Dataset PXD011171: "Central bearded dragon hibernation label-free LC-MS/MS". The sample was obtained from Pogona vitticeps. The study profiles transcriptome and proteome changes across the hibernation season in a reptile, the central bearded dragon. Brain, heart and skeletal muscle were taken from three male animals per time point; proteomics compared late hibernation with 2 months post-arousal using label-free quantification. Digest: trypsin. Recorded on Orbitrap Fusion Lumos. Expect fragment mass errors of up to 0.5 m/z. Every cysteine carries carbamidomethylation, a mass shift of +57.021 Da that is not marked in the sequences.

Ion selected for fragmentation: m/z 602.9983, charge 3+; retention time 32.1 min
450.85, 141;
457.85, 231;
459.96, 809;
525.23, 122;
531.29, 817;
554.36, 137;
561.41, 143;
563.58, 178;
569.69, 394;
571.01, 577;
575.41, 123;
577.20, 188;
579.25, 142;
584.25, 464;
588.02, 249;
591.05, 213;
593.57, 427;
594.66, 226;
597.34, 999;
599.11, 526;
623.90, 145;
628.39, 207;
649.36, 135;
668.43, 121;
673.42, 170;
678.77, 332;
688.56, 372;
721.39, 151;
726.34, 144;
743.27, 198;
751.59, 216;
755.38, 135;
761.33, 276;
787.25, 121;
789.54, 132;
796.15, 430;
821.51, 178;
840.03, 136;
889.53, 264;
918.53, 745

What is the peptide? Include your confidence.
TDSKESLKPATKSLSSK
Conf.: 99%
Also possible: none found

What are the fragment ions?
597.34 [parent-H2O³⁺], 531.29 [y15³⁺], 459.96 [y9²⁺], 918.53 [y9], 796.15 [y15²⁺], 569.69 [y16³⁺], 688.56 [y13²⁺], 761.33 [b7], 889.53 [b8], 821.51 [y8], 623.90 [y12²⁺], 561.41 [b5], 649.36 [y6]